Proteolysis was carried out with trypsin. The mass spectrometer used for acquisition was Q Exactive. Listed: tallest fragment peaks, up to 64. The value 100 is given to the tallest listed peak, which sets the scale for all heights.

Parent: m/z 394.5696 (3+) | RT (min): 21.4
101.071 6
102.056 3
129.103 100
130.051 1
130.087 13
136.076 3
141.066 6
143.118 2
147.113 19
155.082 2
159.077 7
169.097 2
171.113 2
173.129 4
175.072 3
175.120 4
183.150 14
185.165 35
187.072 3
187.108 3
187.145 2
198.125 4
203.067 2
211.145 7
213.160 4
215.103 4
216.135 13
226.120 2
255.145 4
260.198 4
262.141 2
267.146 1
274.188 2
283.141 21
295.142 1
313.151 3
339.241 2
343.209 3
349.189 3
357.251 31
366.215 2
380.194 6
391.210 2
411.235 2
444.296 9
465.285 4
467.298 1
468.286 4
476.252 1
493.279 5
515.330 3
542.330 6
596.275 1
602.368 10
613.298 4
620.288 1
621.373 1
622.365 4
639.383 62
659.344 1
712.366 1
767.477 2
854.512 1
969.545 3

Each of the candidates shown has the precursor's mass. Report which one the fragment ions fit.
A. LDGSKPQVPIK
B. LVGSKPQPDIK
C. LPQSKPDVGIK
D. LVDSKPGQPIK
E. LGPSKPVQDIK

D, that is, LVDSKPGQPIK.

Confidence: 99%
What each peak is:
y1+: 147.113
y2+: 260.198
y3+: 357.251
y5+: 542.330
y6+: 639.383
y7+: 767.477
y8+: 854.512
y9+: 969.545
b2+: 213.160
y1-H2O+: 129.103
y1-NH3+: 130.087
y3-H2O+: 339.241
y4-H2O+: 467.298
y4-NH3+: 468.286
a2+: 185.165
internal-PGQ: 283.141
internal-PGQP: 380.194
internal-KPGQ: 411.235
internal-PGQPI: 493.279
imm. Q: 101.071